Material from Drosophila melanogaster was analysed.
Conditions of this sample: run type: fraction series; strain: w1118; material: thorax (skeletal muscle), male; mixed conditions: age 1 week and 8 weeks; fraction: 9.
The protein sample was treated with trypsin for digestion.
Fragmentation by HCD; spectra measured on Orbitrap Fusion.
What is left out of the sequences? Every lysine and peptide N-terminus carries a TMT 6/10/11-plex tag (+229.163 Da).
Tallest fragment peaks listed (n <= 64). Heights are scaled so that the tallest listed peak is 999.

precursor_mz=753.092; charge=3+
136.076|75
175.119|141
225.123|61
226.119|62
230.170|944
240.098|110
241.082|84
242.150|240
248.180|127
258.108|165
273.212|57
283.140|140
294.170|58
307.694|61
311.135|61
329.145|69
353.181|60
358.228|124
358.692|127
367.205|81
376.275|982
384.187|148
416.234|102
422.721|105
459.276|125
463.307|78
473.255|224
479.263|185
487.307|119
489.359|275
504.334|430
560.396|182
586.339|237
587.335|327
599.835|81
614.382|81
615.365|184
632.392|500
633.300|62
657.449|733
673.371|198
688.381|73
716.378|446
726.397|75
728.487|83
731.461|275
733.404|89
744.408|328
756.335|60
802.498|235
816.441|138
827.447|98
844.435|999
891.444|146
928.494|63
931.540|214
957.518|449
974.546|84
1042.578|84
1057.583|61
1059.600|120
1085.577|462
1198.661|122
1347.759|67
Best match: QTQEQLQLQEAVQQK [99%]
Mods: only the fixed ones
Cleavages seen: 14 of 14
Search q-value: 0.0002
Measured neutral mass: 2256.254 Da
Residues the ladder does not order: none
Fragment matches:
376.275 → y1
504.334 → y2
632.392 → y3
731.461 → y4
802.498 → y5
931.540 → y6
1059.600 → y7
358.228 → b1
459.276 → b2
587.335 → b3
716.378 → b4
844.435 → b5
957.518 → b6
1085.577 → b7
1198.661 → b8
487.307 → y2-NH3
614.382 → y3-H2O
615.365 → y3-NH3
1042.578 → y7-NH3
827.447 → y12-NH3++
688.381 → a4
816.441 → a5
1057.583 → a7
240.098 → int(QE-H2O)
242.150 → int(QL)
258.108 → int(QE)
311.135 → int(QEA-H2O)
329.145 → int(QEA)
230.170 → cleaved tag